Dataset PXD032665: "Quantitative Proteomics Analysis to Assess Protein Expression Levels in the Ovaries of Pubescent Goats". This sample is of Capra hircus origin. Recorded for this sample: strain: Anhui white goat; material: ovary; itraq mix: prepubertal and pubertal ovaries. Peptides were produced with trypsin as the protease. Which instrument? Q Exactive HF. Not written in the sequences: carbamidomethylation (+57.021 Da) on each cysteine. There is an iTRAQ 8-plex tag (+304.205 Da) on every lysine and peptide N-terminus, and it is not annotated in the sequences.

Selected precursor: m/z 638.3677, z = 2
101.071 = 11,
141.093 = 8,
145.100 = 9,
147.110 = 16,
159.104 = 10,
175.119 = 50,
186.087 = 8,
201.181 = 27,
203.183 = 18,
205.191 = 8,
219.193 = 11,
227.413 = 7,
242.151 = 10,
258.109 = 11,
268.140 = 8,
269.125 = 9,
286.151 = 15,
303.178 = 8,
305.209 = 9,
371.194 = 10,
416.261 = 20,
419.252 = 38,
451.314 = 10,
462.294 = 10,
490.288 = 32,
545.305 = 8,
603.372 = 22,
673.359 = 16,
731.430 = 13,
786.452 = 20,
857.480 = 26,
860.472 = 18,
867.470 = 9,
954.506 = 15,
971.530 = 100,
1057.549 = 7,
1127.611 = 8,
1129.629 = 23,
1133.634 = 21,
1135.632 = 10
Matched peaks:
175.12 → y1+ +R
303.18 → y2+ +Q
416.26 → y3+ +I
545.31 → y4+ +E
673.36 → y5+ +Q
786.45 → y6+ +I
857.48 → y7+ +A
419.25 → b1+ +N
490.29 → b2+ +A
603.37 → b3+ +I
731.43 → b4+ +Q
860.47 → b5+ +E
286.15 → y2-NH3+
462.29 → a2+
258.11 → int QE
101.07 → imm(Q)
305.21 → tag ion
Leading candidate: NAIQEIQR, 99%
Chemical formula: C47[13C]7H94N17[15N]O17; Monoisotopic mass: 1274.7250 Da; Mass error: -3.2 ppm; Matched intensity: 47%; Bond coverage: 7 of 7; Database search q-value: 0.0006; Observed mass: 1274.721 Da